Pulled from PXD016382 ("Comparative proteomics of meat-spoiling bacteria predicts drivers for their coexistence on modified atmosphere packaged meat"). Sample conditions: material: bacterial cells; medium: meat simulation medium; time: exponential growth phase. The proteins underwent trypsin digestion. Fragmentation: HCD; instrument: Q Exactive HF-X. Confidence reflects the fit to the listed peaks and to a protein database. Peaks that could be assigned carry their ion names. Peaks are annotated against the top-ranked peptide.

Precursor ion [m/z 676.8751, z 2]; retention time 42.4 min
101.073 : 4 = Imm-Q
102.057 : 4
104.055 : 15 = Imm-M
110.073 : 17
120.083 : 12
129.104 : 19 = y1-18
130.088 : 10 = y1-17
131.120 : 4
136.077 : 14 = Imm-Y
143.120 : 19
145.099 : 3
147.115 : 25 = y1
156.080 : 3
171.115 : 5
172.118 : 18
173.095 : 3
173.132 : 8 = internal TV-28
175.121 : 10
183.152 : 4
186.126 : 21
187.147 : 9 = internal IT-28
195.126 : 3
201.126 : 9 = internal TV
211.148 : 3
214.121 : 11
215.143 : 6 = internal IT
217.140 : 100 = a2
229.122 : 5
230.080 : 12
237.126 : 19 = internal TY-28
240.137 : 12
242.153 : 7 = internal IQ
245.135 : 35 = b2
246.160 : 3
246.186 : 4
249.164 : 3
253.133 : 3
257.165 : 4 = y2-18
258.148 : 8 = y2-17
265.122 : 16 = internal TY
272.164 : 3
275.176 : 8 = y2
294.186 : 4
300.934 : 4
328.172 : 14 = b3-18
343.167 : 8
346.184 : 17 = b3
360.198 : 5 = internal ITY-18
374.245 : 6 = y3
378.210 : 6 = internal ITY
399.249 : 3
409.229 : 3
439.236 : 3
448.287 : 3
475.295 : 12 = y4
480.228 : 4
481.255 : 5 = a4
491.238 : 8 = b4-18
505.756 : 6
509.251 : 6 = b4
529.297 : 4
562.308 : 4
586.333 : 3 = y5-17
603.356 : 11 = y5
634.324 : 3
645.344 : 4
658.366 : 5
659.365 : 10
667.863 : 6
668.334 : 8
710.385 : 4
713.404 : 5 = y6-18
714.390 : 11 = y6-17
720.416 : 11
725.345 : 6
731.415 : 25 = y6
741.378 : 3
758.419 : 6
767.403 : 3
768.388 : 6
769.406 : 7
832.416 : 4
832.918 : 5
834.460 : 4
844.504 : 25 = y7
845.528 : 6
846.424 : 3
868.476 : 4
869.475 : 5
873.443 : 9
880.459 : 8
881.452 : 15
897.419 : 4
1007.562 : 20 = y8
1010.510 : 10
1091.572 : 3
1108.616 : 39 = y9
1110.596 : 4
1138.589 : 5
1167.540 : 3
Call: MITYIQQTVQK 99%
Modified residues: none; Precursor error: +13.8 ppm; Cleavages seen: 9 of 10; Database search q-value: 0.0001